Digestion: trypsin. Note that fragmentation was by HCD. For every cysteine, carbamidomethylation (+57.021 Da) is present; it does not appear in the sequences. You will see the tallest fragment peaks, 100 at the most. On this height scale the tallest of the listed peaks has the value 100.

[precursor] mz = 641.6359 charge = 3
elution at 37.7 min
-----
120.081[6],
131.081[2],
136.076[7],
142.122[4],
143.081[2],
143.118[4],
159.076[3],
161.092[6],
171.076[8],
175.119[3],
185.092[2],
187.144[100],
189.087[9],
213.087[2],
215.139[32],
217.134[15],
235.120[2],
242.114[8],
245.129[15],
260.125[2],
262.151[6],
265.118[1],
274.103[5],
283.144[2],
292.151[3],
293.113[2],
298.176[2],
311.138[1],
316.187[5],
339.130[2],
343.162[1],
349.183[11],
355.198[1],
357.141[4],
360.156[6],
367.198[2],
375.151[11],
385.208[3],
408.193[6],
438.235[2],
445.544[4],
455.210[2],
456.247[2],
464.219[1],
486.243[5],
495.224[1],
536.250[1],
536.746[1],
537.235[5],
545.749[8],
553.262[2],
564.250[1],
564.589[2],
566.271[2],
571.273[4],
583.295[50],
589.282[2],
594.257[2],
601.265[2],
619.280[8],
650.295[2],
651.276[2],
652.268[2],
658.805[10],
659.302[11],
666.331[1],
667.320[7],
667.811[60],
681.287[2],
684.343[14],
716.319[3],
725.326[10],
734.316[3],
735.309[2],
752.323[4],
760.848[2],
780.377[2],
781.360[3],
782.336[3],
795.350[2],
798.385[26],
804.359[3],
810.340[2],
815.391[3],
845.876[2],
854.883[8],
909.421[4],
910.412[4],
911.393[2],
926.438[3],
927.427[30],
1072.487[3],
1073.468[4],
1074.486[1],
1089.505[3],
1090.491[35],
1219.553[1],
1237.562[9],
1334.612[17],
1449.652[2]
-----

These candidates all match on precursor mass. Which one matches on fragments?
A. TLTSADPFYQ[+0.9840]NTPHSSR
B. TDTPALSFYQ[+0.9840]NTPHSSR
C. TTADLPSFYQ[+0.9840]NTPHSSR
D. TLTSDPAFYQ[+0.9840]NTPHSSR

Candidate A. Tally of matched b and y ions: 24 for A, 14 for B, 14 for C and 19 for D.

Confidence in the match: 98%
What each peak is:
175.119  y1
262.151  y2
349.183  y3
486.243  y4
583.295  y5
292.151  y5 2+
684.343  y6
798.385  y7
927.427  y8
464.219  y8 2+
1090.491  y9
545.749  y9 2+
1237.562  y10
619.280  y10 2+
1334.612  y11
667.811  y11 2+
1449.652  y12
725.326  y12 2+
760.848  y13 2+
804.359  y14 2+
854.883  y15 2+
215.139  b2
316.187  b3
589.282  b6
566.271  y5-NH3
283.144  y5-H2O 2+
666.331  y6-H2O
667.320  y6-NH3
780.377  y7-H2O
781.360  y7-NH3
909.421  y8-H2O
455.210  y8-H2O 2+
1072.487  y9-H2O
1073.468  y9-NH3
536.746  y9-H2O 2+
537.235  y9-NH3 2+
1219.553  y10-H2O
658.805  y11-H2O 2+
659.302  y11-NH3 2+
716.319  y12-H2O 2+
752.323  y13-NH3 2+
795.350  y14-H2O 2+
845.876  y15-H2O 2+
298.176  b3-H2O
385.208  b4-H2O
456.247  b5-H2O
571.273  b6-H2O
815.391  b8-H2O
187.144  a2
131.081  internal-SA-CO
159.076  internal-SA
161.092  internal-TS-CO
171.076  internal-TS-H2O
185.092  internal-DP-CO
189.087  internal-TS
213.087  internal-DP
217.134  internal-PF-CO
235.120  internal-PH
242.114  internal-TSA-H2O
245.129  internal-PF
260.125  internal-TSA
265.118  internal-YQ[+0.9840]-CO
274.103  internal-SAD
293.113  internal-YQ[+0.9840]
311.138  internal-FY
360.156  internal-DPF
375.151  internal-TSAD
408.193  internal-PFY
651.276  internal-PFYQ[+0.9840]N
120.081  immonium F
136.076  immonium Y